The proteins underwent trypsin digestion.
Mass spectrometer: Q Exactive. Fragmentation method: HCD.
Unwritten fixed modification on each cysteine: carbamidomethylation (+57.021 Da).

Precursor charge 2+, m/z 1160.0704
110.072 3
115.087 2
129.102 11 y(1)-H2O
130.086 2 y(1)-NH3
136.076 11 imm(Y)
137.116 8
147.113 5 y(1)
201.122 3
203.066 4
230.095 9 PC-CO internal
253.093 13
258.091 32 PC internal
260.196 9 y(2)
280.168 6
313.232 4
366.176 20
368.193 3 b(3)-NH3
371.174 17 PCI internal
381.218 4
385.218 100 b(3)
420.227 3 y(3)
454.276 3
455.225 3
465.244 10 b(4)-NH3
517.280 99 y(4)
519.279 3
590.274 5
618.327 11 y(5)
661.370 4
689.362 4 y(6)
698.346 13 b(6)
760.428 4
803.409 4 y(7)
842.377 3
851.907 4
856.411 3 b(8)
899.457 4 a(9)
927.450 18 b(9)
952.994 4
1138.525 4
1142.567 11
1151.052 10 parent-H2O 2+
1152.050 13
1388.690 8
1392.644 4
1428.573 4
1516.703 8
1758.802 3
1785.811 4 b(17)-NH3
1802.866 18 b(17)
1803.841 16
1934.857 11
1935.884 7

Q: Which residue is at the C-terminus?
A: The residue is lysine (K).

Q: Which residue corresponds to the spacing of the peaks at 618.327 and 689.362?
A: Gap of 71.035 observed, consistent with residue mass 71.037 for alanine (A).

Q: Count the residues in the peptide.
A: It contains 21 residues.

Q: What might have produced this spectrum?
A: {"RLDPSEGTAPSYLENATPCIK": "99%"}

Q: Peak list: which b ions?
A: b3, b6, b8, b9 and b17.

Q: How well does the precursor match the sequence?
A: Calc. m/z 1160.0679, error +2.1 ppm.

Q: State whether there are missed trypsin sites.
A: 1; cleavage was missed after R1.

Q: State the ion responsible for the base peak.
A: m/z 385.218 is identified as b(3), representing the first 3 residues (RLD), charge 1+.